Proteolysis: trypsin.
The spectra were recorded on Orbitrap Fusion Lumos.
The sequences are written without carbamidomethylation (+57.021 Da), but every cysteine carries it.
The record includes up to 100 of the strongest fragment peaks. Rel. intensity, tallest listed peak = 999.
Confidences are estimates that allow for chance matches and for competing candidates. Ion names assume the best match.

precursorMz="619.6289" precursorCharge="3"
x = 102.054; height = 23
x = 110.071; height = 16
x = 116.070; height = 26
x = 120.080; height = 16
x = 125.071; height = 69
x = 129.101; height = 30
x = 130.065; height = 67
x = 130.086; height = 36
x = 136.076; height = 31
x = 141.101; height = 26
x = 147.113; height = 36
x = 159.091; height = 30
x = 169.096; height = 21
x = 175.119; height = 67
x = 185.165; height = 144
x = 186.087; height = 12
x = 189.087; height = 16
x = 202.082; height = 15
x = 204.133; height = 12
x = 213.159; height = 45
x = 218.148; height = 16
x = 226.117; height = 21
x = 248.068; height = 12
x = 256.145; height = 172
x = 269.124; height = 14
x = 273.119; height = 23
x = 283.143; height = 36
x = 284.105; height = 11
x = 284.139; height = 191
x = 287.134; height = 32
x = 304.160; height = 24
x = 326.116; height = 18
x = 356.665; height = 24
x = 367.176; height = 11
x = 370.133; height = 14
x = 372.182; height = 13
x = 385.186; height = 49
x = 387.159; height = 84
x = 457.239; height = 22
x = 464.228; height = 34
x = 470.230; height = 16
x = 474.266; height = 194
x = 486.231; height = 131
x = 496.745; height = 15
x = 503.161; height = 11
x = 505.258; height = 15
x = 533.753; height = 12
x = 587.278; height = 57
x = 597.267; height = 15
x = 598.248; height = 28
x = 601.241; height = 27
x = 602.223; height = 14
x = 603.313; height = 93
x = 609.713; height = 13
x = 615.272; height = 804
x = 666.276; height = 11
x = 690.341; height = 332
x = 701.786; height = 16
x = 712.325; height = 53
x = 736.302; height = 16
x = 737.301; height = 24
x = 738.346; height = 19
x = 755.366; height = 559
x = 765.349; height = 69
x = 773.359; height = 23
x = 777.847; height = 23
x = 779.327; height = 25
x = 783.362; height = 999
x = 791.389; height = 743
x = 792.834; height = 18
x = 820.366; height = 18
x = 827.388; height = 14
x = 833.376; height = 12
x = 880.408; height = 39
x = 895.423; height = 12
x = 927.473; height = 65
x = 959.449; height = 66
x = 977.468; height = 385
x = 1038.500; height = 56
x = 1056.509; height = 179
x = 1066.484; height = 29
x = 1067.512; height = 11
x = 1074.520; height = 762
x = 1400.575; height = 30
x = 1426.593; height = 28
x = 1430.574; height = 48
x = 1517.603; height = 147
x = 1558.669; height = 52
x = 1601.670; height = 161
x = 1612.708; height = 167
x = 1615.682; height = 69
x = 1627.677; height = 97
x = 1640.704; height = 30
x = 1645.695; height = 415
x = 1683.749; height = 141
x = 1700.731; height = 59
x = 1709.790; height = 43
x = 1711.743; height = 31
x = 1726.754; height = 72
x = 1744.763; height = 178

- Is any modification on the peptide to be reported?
  Nope.

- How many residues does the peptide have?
  It has 16 residues.

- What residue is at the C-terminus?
  That is arginine (R).

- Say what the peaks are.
  y1 +R at 175.119, y2 +E at 304.160, y4 +GI at 474.266, y5 +E at 603.313, y6 +S at 690.341, y7 +T at 791.389, y8 +W at 977.468, y9 +P at 1074.520, b3 +RDD at 387.159, b4 +V at 486.231, b5 +E at 615.272, b6 +P at 712.325, b6^2 at 356.665, b7 +A at 783.362, b8 +P at 880.408, b9 +W at 1066.484, b9^2 at 533.753, y2-NH3 at 287.134, y4-NH3 at 457.239, y8-H2O at 959.449, y9-H2O at 1056.509, y15-NH3 at 1683.749, b3-NH3 at 370.133, b5-H2O at 597.267, b5-NH3 at 598.248, b7-H2O at 765.349, b15-NH3^2 at 833.376, a5 at 587.278, a7 at 755.366, a9 at 1038.500, internal PA-CO at 141.101, internal PA at 169.096, internal TS at 189.087, internal PW-CO at 256.145, internal PW at 284.139, internal PWT-H2O at 367.176, internal PWT at 385.186, E immonium at 102.054, W immonium at 159.091

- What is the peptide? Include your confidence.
  RDDVEPAPWTSEGIER (confidence 99%)